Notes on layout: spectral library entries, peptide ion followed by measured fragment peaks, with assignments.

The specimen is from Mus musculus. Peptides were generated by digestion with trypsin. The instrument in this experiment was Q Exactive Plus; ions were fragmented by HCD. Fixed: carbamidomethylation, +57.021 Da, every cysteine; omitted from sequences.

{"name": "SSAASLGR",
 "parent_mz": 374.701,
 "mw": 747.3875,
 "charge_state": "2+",
 "peakList": [[503.294, 100, "y5"], [574.331, 91, "y6"], [175.119, 89, "y1"], [432.257, 88, "y4"], [147.077, 68, "a2"], [145.097, 60], [228.098, 50, "b3-18"], [74.061, 46], [129.103, 46], [157.061, 45, "b2-18"], [110.072, 43], [147.113, 43], [84.081, 43], [86.097, 42, "immonium L/I"], [60.045, 42, "a1"], [84.045, 41], [129.066, 38], [175.072, 37, "b2"], [70.066, 36], [72.082, 36], [115.087, 34, "int AA-28"], [102.056, 32], [101.072, 25], [173.092, 23], [159.077, 21, "int SA"], [130.087, 21], [345.226, 18, "y3"], [218.150, 18], [232.141, 17, "y2"], [278.153, 17], [246.109, 17, "b3"], [201.124, 17, "int SL"], [131.082, 16, "int SA-28"], [646.340, 16], [173.129, 14, "int SL-28"], [280.131, 13], [133.098, 13], [158.093, 13, "y1-17"], [56.050, 13], [183.077, 12], [358.069, 12], [97.447, 12], [215.116, 12, "y2-17"], [116.071, 11], [357.226, 11], [389.188, 10], [73.048, 10], [242.097, 10], [385.257, 9], [171.113, 9, "int LG"], [143.082, 9, "int AA"], [661.365, 9, "y7"], [214.102, 9], [167.081, 9], [612.343, 9], [60.057, 5], [358.210, 5], [287.007, 5], [475.233, 5], [195.077, 5], [230.115, 5, "int SAA"], [212.105, 5, "int SAA-18"], [228.134, 5], [112.087, 5, "immonium R-17"], [356.174, 5], [343.209, 4], [91.058, 4], [446.262, 4], [576.310, 4], [141.066, 4, "int SA-18"], [63.815, 4], [432.312, 4], [288.007, 4], [113.072, 4], [145.108, 4], [366.202, 4], [128.108, 4], [127.087, 4], [331.238, 4], [276.167, 4], [503.367, 4], [66.436, 4], [358.168, 4], [245.077, 4], [407.197, 3], [88.040, 3], [246.157, 3], [557.303, 3, "y6-17"], [297.158, 3], [55.922, 3], [244.093, 3], [485.289, 3, "y5-18"], [181.097, 3], [245.125, 3], [556.317, 3, "y6-18"], [213.087, 3], [409.174, 3], [328.200, 3, "y3-17"], [157.109, 3, "y1-18"], [75.044, 3]]}
Reliability: 99%

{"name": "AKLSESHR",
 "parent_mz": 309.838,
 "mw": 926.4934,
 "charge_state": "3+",
 "peakList": [[129.103, 100], [86.097, 62, "immonium L/I"], [84.081, 46, "immonium K-17"], [615.286, 36, "y5"], [528.254, 19, "y4"], [175.120, 17, "y1"], [399.212, 16, "y3"], [110.072, 15, "immonium H"], [97.446, 10], [173.129, 10, "int LS-28"], [250.954, 8], [70.066, 8], [72.081, 7], [312.179, 4, "y2"], [66.558, 4], [117.091, 4], [84.045, 3, "immonium E-18"], [102.056, 3, "immonium E"], [200.140, 3, "b2"], [267.967, 3], [201.123, 3, "int LS"], [597.279, 3, "y5-18"], [183.112, 3, "b2-17"], [147.113, 3], [155.119, 3], [510.240, 3, "y4-18"], [926.213, 3], [931.108, 3], [87.056, 3], [252.956, 2], [197.165, 2], [101.061, 2], [172.020, 2], [519.270, 2], [529.265, 2], [364.689, 2, "y6(2+)"], [163.581, 2], [394.447, 2], [101.108, 2, "immonium K"], [153.829, 2], [129.066, 2]]}
Reliability: 98%